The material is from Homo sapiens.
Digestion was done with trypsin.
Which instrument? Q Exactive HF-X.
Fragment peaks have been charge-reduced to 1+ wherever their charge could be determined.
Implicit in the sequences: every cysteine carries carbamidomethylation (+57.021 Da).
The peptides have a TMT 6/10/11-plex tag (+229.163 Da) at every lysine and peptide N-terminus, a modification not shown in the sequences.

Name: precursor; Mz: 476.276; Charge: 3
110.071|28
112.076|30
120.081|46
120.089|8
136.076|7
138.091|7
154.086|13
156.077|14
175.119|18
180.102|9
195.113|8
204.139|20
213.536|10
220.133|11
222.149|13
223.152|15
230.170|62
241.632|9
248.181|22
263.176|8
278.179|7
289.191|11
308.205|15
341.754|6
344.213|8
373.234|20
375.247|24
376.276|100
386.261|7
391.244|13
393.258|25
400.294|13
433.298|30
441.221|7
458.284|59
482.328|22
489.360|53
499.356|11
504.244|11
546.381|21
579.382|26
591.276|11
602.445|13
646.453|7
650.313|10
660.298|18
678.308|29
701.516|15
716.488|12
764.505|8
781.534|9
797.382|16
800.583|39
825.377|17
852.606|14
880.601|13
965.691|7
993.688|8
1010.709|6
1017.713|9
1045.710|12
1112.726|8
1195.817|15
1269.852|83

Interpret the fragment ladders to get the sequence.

For precursor m/z 476.276 and charge 3+: neutral mass 1425.806 Da.

Start at 19.018 (water plus a proton) and follow the y series from the C-terminus:
y1 376.276: +357.258 = K(+229.16)
y2 489.360: +113.084 = L/I
y3 602.445: +113.085 = L/I
Going from the last y ion to the whole peptide (MH+): 824.37 = a gap (residues unknown)

For the b series, read from the N-terminus and start from a proton (1.007):
b1 344.213: +343.206 = N with the terminal +229.16
b2 504.244: +160.031 = C(+57.02)
b3 591.276: +87.032 = S
b4 678.308: +87.032 = S
b5 825.377: +147.069 = F
The gap from the last b ion to the whole peptide (MH+, less water) is 583.43, which corresponds to a gap (residues unknown)

The sequence assigned to this spectrum is NCSSFLIK, and its computed mass is 1425.806 Da. Note that the steps do not separate L from I.

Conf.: firm
Peaks accounted for:
ion	m/z
immonium F	120.081
intact tag	230.170
b1	344.213
y1	376.276
y2	489.360
b2	504.244
b3	591.276
y3	602.445
a4	650.313
b4-H2O	660.298
b4	678.308
a5	797.382
b5	825.377